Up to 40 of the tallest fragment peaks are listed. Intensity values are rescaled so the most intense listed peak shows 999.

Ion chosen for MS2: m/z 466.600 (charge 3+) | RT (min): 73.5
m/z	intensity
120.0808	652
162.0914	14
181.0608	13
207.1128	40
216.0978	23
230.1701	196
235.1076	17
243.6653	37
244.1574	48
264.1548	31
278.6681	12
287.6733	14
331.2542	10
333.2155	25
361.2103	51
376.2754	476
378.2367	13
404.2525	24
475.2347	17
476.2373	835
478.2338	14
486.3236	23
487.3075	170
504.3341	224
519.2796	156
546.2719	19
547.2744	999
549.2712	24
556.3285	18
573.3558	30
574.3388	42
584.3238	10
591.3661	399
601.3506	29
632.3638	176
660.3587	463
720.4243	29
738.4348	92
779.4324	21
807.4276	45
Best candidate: [TMT6plex]-MDAIFSQK[TMT6plex]
Certainty: 0.99
Share of listed intensity explained: 95%; Bond coverage: 7 of 7; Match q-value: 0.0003; Order not fixed by the main ion series: none
Fragment ions:
120.0808	F immonium
207.1128	int FS-CO
216.0978	int SQ
230.1701	whole tag
235.1076	int FS
244.1574	y2-NH3 2+
287.6733	y3-NH3 2+
333.2155	a1
361.2103	b1
376.2754	y1
476.2373	b2
486.3236	y2-H2O
487.3075	y2-NH3
504.3341	y2
519.2796	a3
547.2744	b3
573.3558	y3-H2O
574.3388	y3-NH3
591.3661	y3
632.3638	a4
660.3587	b4
720.4243	y4-H2O
738.4348	y4
779.4324	a5
807.4276	b5

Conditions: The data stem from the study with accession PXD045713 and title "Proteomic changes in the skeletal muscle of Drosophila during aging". Sampled organism(s): Drosophila melanogaster. Conditions of this sample: run type: fraction series; strain: w1118; material: thorax (skeletal muscle), male; mixed conditions: age 1 week and 8 weeks; fraction: 6. Enzyme used for proteolysis: trypsin. Acquisition details: instrument Orbitrap Fusion, fragmentation HCD.